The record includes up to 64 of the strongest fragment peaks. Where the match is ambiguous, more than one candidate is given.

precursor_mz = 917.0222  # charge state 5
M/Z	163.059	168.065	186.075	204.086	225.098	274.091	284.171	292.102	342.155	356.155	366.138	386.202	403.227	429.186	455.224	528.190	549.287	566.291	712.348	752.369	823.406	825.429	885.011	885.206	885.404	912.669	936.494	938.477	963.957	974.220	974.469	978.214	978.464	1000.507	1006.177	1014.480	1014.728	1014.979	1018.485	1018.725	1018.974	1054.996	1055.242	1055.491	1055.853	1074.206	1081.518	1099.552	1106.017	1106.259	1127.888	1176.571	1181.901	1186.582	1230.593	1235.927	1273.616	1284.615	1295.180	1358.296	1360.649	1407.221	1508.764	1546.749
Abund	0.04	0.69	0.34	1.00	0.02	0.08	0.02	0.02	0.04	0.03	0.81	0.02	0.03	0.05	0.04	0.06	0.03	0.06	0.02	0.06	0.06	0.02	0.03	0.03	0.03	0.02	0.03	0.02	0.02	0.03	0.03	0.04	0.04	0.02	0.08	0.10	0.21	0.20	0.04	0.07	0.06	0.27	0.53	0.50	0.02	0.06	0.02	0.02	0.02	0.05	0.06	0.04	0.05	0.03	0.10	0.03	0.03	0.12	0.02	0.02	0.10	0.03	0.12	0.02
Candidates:
1) FGHSPLIN[Glycan:HexNAc4Hex4NeuAc1]LTGGLSHASDVVLYHQHK as its M+2 isotope (confidence 90%)
Molecular formula: C195H304N42O84; Calculated monoisotopic mass: 4578.0808 Da; Intensity explained: 49%; Backbone bonds with an ion: 6 of 25; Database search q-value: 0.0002; Residues whose order the peaks leave open: F1-H3, P5-V20, H23-Q24, H25-K26
Fragment matches:
  168.065 HexNAc-2H2O oxonium
  186.075 HexNAc-H2O oxonium
  204.086 HexNAc oxonium
  225.098 int HS
  274.091 NeuAc-H2O oxonium
  284.171 y2
  292.102 NeuAc oxonium
  342.155 b3
  366.138 HexHexNAc oxonium
  386.202 int NLTG
  429.186 b4
  528.190 Hex2HexNAc oxonium
  549.287 y4
  566.291 Y0 5+
  712.348 y5
  752.369 y13-NH3 2+
  825.429 y6
  1186.582 Y4 3+

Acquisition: Cleavage enzyme: trypsin. These are HCD spectra.